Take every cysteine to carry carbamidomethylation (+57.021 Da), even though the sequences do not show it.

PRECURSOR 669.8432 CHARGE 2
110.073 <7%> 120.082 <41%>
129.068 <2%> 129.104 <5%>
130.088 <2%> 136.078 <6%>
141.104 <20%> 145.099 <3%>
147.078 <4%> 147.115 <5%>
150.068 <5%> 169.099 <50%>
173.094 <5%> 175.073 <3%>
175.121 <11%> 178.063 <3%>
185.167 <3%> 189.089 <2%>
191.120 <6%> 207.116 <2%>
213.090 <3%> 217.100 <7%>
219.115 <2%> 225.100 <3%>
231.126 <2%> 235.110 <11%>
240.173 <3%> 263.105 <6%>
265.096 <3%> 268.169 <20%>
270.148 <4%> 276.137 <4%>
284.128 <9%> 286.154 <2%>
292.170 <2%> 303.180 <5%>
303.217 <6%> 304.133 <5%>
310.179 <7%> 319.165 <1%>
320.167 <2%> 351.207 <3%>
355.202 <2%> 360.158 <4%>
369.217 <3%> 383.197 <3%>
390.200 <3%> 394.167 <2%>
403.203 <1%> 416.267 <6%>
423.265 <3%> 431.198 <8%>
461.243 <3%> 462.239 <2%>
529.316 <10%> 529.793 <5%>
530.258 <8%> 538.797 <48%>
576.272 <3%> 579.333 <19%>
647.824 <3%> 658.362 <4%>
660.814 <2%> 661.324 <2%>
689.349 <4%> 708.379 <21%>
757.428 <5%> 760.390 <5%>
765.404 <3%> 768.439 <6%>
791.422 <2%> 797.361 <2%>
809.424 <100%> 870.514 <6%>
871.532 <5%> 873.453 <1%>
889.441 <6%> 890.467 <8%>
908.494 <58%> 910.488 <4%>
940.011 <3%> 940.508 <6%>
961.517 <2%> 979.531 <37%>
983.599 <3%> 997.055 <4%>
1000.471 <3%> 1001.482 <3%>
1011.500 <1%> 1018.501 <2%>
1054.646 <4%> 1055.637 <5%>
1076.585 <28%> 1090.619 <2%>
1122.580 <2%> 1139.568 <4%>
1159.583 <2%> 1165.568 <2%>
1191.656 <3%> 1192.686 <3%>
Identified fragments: 809.424 -> y6, 908.494 -> y7, 169.099 -> internal-PA, 538.797 -> y9(2+), 120.082 -> imm F, 979.531 -> y8, 1076.585 -> y9, 708.379 -> y5, 141.104 -> internal-PA-CO, 268.169 -> internal-PAV, 579.333 -> y4, 175.121 -> y1, 235.110 -> a2, 284.128 -> internal-DPA, 431.198 -> b4, 263.105 -> b2, 416.267 -> y3, 136.078 -> imm Y, 303.180 -> y2, 529.793 -> y9-H2O(2+), 360.158 -> b3, 383.197 -> internal-DPAV, 369.217 -> internal-PAVT, 213.090 -> internal-DP, 661.324 -> internal-PAVTEY, 286.154 -> y2-NH3, 394.167 -> internal-TEY, 1018.501 -> b9-H2O, 791.422 -> y6-H2O, 961.517 -> y8-H2O, 403.203 -> a4
Top candidate: FDPAVTEYIQR, 99%
Modified residues: none | Elemental formula: C61H91N15O19 | Precursor error: +7.7 ppm | Backbone bonds with an ion: 9 of 10 | From protein: Fructose-1,6-bisphosphatase 1 (FBP1, P09467) | Position in protein: 220-230 | Measured neutral mass: 1337.672 Da | Stretches of unproven order: F1-D2

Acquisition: Source organism: Homo sapiens. Ion dissociation was performed by HCD.